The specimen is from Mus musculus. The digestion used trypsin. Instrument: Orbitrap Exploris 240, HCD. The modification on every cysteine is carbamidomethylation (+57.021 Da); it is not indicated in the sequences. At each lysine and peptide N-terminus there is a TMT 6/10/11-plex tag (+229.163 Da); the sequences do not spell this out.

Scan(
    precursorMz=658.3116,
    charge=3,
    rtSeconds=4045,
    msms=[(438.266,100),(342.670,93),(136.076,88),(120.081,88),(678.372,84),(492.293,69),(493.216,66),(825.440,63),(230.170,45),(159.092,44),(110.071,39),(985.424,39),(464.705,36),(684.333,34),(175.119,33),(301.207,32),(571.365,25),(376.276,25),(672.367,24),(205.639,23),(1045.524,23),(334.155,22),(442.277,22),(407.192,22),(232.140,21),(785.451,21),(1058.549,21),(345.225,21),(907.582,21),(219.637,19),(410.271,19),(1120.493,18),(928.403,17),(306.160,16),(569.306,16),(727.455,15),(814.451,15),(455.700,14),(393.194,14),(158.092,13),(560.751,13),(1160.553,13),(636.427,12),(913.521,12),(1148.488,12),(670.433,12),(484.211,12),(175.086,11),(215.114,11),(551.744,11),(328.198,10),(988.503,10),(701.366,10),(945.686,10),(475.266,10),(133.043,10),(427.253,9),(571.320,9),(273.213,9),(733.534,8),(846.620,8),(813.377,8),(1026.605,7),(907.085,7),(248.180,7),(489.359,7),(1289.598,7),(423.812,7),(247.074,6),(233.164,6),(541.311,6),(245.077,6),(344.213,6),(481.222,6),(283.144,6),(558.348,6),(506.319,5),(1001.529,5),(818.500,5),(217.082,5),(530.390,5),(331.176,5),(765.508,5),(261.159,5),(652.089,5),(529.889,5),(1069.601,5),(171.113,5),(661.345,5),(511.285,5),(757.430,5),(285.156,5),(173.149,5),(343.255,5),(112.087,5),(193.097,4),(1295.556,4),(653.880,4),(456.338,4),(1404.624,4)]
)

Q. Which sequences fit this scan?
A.
* AHMDEDGYFWFLGR (confidence 0.99)

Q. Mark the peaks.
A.
- imm H, 110.071
- imm R-NH3, 112.087
- imm F, 120.081
- imm Y, 136.076
- y1-NH3, 158.092
- imm W, 159.092
- LG internal, 171.113
- y1, 175.119
- y2-NH3, 215.114
- DE-CO internal, 217.082
- b2^2+, 219.637
- whole tag, 230.170
- y2, 232.140
- FL-CO internal, 233.164
- DE internal, 245.077
- MD internal, 247.074
- FL internal, 261.159
- a1, 273.213
- b3^2+, 285.156
- b1, 301.207
- FW-CO internal, 306.160
- y3-NH3, 328.198
- y5-NH3^2+, 331.176
- FW internal, 334.155
- b4^2+, 342.670
- y3, 345.225
- b5^2+, 407.192
- a2, 410.271
- b2, 438.266
- b6-H2O^2+, 455.700
- b6^2+, 464.705
- y4-NH3, 475.266
- FWF internal, 481.222
- b7-H2O^2+, 484.211
- y4, 492.293
- b7^2+, 493.216
- a3, 541.311
- b3, 569.306
- y5-NH3, 661.345
- y5, 678.372
- b4, 684.333
- b5, 813.377
- y6, 825.440
- b6, 928.403
- b7, 985.424
- y7, 988.503
- y8, 1045.524
- a8, 1120.493
- b8, 1148.488
- y9, 1160.553
- y10, 1289.598
- b9, 1295.556
- y11, 1404.624

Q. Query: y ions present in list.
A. y1, y2, y3, y4, y5, y6, y7, y8, y9, y10 and y11.

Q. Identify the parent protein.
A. Acyl-coenzyme A synthetase ACSM5, mitochondrial (Acsm5, Q8BGA8), residues 456 to 469.